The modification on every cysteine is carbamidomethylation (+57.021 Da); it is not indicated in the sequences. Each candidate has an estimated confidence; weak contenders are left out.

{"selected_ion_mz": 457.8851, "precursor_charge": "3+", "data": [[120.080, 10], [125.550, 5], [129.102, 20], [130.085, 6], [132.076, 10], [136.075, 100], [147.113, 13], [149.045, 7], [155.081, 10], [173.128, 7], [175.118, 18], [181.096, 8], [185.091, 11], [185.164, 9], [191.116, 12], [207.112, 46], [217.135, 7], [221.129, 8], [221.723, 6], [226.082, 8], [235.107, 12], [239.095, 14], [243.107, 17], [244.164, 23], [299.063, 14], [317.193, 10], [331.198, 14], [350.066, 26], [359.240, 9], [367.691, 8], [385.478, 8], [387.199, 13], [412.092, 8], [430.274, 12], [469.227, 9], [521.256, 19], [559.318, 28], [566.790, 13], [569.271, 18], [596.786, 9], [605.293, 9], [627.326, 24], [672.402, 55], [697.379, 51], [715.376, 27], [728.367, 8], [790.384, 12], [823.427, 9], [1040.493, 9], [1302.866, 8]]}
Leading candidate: YAPSYYHVM(ox)PK 0.99
Formula: C65H90N14O17S | Precursor mass error: +0.4 ppm | Intensity explained: 35% | Protein: ATPase family AAA domain-containing protein 2 (ATAD2, Q6PL18) | Location: 1118-1128 | Organism: Homo sapiens | Precursor neutral mass: 1370.633 Da | Residues the ladder does not order: Y1-A2, S4-Y5, H7-M9
Fragment annotation:
- 147.113: y1
- 244.164: y2
- 627.326: y5
- 790.384: y6
- 1040.493: y8
- 569.271: y9(2+)
- 235.107: b2
- 129.102: y1-18
- 130.085: y1-17
- 207.112: a2
- 136.075: immonium Y

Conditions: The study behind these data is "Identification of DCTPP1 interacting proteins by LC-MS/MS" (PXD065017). Organism: Homo sapiens. Sample details: strain: HTR-8/SVneo; material: cell lysate; treatment: anti-HA immunoprecipitation; extract: anti-HA immunoprecipitate, in-gel tryptic digest. The peptides come from proteins digested with trypsin. MS used: Orbitrap Eclipse. Charge deconvolution was applied to those fragments whose charge was readable.